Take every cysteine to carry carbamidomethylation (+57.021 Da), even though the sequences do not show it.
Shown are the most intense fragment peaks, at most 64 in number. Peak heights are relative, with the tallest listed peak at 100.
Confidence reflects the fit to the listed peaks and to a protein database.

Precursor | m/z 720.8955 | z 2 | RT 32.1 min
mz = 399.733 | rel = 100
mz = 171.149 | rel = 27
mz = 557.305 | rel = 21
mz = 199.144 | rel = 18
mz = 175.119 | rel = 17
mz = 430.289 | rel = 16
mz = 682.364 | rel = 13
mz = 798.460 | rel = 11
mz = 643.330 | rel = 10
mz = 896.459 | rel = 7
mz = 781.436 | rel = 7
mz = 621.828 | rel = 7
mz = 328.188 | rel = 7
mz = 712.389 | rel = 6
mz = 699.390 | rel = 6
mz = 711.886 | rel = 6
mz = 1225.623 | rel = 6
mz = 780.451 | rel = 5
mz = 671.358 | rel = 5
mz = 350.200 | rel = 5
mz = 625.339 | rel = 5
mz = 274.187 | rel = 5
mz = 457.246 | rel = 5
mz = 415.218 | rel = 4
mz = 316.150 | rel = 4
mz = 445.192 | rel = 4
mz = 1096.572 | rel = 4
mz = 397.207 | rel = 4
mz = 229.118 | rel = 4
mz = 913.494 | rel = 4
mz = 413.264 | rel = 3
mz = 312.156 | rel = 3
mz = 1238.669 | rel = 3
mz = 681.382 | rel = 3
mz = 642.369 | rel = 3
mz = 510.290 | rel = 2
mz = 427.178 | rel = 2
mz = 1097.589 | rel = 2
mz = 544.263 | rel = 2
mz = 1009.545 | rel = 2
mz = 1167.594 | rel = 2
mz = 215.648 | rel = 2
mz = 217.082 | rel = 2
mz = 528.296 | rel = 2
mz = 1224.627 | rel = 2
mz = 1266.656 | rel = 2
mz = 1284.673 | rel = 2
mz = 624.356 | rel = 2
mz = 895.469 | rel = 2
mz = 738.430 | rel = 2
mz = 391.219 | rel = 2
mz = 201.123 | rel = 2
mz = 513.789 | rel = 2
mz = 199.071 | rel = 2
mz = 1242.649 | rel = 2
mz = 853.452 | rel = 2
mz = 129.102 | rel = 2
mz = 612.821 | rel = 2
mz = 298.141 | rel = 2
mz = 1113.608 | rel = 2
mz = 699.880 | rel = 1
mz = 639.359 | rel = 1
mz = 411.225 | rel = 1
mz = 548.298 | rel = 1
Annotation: 175.119 (y1 +R), 274.187 (y2 +V), 430.289 (y3 +R), 642.369 (y5 +PD), 699.390 (y6 +G), 350.200 (y6++), 798.460 (y7 +V), 399.733 (y7++), 913.494 (y8 +D), 457.246 (y8++), 513.789 (y9++ +L), 1113.608 (y10 +S), 557.305 (y10++), 1242.649 (y11 +E), 621.828 (y11++), 671.358 (y12++ +V), 199.144 (b2 +VV), 328.188 (b3 +E), 415.218 (b4 +S), 643.330 (b6 +LD), 1167.594 (b11), 413.264 (y3-NH3), 624.356 (y5-H2O), 625.339 (y5-NH3), 681.382 (y6-H2O), 682.364 (y6-NH3), 780.451 (y7-H2O), 781.436 (y7-NH3), 391.219 (y7-NH3++), 895.469 (y8-H2O), 1009.545 (y9-NH3), 1096.572 (y10-NH3), 548.298 (y10-H2O++), 1224.627 (y11-H2O), 1225.623 (y11-NH3), 612.821 (y11-H2O++), 397.207 (b4-H2O), 510.290 (b5-H2O), 171.149 (a2), 711.886 (precursor-H2O++), 712.389 (precursor-NH3++), 199.071 (int ES-H2O), 201.123 (int SL), 217.082 (int ES), 229.118 (int VE), 298.141 (int VES-H2O), 316.150 (int VES), 445.192 (int ESLD)
Hits:
  VVESLDVGPDRVR (prob. 0.99)
Chemical formula: C61H105N19O21
Monoisotopic mass: 1439.7732 Da
Bond coverage: 11 of 12
Stretches of unproven order: P9-D10

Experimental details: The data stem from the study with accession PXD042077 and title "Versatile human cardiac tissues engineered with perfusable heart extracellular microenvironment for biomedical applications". Material from Sus scrofa domesticus was analysed. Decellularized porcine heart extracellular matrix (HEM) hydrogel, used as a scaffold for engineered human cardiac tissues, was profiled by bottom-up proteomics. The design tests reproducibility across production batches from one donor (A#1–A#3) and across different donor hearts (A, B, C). Sample details: material: decellularized heart extracellular matrix hydrogel. The peptides come from proteins digested with trypsin. Acquired on Q Exactive HF with HCD.